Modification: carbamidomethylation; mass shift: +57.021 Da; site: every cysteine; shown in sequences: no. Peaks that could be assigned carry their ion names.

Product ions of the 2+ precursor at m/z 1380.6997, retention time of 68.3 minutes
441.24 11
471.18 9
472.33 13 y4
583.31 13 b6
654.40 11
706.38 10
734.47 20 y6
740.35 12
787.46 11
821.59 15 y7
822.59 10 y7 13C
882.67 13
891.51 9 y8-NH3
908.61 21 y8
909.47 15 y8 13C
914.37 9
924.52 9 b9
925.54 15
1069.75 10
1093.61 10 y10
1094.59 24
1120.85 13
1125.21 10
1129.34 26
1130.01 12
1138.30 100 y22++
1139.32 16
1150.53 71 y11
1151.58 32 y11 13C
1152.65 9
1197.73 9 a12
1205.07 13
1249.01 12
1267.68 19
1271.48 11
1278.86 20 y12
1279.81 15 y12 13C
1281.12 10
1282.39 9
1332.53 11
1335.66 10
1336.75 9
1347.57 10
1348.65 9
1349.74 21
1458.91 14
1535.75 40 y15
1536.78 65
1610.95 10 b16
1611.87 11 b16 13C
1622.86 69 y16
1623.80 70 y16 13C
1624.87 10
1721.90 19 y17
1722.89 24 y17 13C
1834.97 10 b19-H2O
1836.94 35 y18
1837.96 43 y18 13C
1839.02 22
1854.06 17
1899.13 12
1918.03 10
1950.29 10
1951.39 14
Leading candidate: DISGLPLDIDVSGISQGGQSSYVLSPR (near certain)
Calculated mass: 2759.3978 Da; Mass error: -4.7 ppm; Share of listed intensity explained: 57%; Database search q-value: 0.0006; Protein: p-47-related protein (PP_2007, Q88LC8); Protein positions: 202-228; Measured neutral mass: 2759.385 Da; Stretches of unproven order: D1-L5, L7-I9, G13-S15, G18-Q19, Y22-V23, L24-R27

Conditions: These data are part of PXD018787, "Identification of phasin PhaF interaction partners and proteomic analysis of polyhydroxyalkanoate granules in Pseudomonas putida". The specimen is from Pseudomonas putida KT2440. Recorded for this sample: strain: KT2440; material: PHA granules; medium: M63 nitrogen-limited minimal medium with 15 mM sodium octanoate; time: 24 hours; extract: sucrose gradient granule isolation. Proteolytic enzyme: trypsin. For these measurements the instrument was LTQ Orbitrap Velos and fragmentation was done by CID. The fragment scans are low resolution (about ±0.5 m/z).